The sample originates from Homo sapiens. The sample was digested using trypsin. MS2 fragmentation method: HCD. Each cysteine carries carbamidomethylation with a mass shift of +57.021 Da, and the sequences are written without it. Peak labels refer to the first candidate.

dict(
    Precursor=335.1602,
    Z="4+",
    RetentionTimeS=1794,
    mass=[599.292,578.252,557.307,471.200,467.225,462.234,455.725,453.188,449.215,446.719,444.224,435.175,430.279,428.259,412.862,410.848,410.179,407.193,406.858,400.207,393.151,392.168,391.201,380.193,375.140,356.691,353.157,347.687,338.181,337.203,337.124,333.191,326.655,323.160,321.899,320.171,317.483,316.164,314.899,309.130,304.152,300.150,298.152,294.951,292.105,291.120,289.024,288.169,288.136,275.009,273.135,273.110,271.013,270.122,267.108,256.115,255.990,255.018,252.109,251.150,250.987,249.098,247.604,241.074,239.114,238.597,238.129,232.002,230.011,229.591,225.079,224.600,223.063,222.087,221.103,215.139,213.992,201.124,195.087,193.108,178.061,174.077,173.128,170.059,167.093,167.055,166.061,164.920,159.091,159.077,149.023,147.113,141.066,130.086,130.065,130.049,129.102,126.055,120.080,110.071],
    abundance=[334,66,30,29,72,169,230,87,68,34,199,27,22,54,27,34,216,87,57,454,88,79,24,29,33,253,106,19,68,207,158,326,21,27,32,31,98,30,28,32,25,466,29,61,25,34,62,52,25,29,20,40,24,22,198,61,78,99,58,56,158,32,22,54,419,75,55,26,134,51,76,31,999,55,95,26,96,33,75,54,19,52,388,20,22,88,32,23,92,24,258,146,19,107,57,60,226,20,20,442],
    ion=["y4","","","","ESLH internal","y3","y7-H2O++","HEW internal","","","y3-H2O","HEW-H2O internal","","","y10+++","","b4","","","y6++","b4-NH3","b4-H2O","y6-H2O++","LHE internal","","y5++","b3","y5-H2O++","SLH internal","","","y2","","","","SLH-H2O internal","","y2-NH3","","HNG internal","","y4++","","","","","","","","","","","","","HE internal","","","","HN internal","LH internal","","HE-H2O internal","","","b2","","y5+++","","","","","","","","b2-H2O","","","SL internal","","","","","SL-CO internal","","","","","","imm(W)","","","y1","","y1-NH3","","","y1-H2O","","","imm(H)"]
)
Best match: THNGESLHEWK (secure)
Modifications: none
Chemical formula: C58H84N18O19
Monoisotopic mass: 1336.6160 Da
Precursor error: -3.2 ppm
Measured neutral mass: 1336.612 Da
Order not shown by the fragments: none